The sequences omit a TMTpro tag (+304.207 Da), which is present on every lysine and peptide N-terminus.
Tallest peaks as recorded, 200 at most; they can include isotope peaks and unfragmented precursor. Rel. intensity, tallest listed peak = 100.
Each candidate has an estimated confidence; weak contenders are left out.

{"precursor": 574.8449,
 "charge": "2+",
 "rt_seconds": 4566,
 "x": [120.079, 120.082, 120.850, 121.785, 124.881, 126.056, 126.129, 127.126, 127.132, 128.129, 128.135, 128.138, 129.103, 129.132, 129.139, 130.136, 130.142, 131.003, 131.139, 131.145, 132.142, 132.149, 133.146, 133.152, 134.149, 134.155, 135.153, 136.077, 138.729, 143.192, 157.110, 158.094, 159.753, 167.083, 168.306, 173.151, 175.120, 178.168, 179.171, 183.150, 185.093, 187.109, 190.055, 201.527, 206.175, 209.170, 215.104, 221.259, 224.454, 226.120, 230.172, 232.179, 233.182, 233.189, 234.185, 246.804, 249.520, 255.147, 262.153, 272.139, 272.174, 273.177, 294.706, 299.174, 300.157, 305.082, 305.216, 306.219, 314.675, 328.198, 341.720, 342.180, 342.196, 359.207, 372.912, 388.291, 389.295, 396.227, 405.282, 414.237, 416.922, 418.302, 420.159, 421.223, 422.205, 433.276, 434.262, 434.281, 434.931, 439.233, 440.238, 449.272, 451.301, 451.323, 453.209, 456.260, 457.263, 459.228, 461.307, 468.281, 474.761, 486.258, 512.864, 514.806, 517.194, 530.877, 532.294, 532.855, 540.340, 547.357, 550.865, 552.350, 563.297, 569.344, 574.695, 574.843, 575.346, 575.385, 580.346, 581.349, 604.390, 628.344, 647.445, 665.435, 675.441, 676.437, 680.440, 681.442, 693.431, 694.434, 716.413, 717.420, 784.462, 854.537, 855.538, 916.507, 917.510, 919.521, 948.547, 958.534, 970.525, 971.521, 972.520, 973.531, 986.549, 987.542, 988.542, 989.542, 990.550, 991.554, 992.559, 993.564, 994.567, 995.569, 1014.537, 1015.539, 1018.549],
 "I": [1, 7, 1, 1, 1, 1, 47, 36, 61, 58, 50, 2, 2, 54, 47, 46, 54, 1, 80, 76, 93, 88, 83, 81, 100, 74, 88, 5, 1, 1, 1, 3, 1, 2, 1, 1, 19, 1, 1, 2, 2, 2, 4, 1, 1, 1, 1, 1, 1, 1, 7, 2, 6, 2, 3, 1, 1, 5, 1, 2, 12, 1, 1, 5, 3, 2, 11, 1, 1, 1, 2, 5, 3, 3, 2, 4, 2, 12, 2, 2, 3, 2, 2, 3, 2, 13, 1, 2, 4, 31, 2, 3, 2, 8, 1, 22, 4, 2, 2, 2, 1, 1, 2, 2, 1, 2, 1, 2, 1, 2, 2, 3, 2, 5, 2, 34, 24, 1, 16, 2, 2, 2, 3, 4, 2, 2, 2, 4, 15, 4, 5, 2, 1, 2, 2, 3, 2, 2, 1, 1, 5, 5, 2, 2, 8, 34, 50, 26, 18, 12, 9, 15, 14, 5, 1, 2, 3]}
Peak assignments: 134.15: reporter, 132.14: reporter, 132.15: reporter, 135.15: reporter, 133.15: reporter, 133.15: reporter, 131.14: reporter, 131.15: reporter, 134.16: reporter, 127.13: reporter, 128.13: reporter, 129.13: reporter, 130.14: reporter, 128.14: reporter, 129.14: reporter, 126.13: reporter, 130.14: reporter, 127.13: reporter, 574.84: p 2+, 439.23: y4-NH3, 575.35: p 2+ isotope, 456.26: y4, 175.12: y1, 580.35: b2, 693.43: b3, 433.28: b1, 305.22: intact tag, 120.08: immonium F, 716.41: y6, 569.34: y5, 342.18: y3-NH3, 665.44: a3, 457.26: y4 isotope, 694.43: b3 isotope, 359.21: y3, 552.35: a2, 158.09: y1-NH3, 581.35: b2 isotope, 440.24: y4-NH3 isotope, 128.14: reporter, 717.42: y6 isotope, 434.28: b1 isotope, 405.28: a1, 157.11: y1-H2O, 306.22: intact tag isotope, 262.15: y2
Peptide call: QFLPPSR, 95%
PTMs: only the fixed ones
Molecular formula: C47[13C]7H86N12[15N]2O13
Error: +6.8 ppm
Explained intensity: 77%
Cleavages seen: 6 of 6
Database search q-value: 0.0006
From protein: Protein spire homolog 1 (Spire1, Q52KF3)
Residues: 376-382

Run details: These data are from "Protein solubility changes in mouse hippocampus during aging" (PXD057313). Taxon: Mus musculus. Conditions of this sample: run type: fraction series; material: hippocampus; fraction: 1. Digest: trypsin. For these measurements the instrument was Orbitrap Exploris 480 and fragmentation was done by HCD.